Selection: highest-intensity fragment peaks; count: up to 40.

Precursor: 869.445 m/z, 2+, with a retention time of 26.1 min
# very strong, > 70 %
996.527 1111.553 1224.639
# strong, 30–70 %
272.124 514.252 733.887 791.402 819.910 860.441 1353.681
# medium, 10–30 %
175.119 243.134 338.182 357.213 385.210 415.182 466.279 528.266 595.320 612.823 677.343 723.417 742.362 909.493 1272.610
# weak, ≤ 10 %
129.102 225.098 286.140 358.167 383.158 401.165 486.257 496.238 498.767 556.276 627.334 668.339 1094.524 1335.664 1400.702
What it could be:
  VGDLELDSWKEKYR [firm, 99%]
PTMs: none
Matched intensity: 96%
Backbone bonds with an ion: 13 of 13
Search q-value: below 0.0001
Protein match: Adenylosuccinate synthetase (purA, F0RH76)
Observed mass: 1736.875 Da
Order not fixed by the main ion series: none
Identified fragments: y1+ (175.119), y2+ (338.182), y3+ (466.279), y4+ (595.320), y5+ (723.417), y6+ (909.493), y7+ (996.527), y7++ (498.767), y8+ (1111.553), y8++ (556.276), y9+ (1224.639), y9++ (612.823), y10+ (1353.681), y10++ (677.343), y11++ (733.887), y12++ (791.402), y13++ (819.910), b3+ (272.124), b4+ (385.210), b5+ (514.252), b6+ (627.334), b7+ (742.362), b11+ (1272.610), b12+ (1400.702), y8-NH3+ (1094.524), y10-H2O+ (1335.664), y10-H2O++ (668.339), b5-H2O+ (496.238), a2+ (129.102), a4+ (357.213), a5+ (486.257), prec-H2O++ (860.441), internal LE (243.134), internal GDL (286.140), internal GDLE (415.182)

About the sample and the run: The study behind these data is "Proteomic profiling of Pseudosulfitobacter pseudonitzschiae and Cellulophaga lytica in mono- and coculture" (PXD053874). Species in the dataset: Cellulophaga lytica and Pseudosulfitobacter pseudonitzschiae. Sample conditions: material: cells from agar colonies; medium: RMAR agar (1.2% agar). Protease for the digest: trypsin. Fragmentation by HCD; spectra measured on Orbitrap Exploris 480.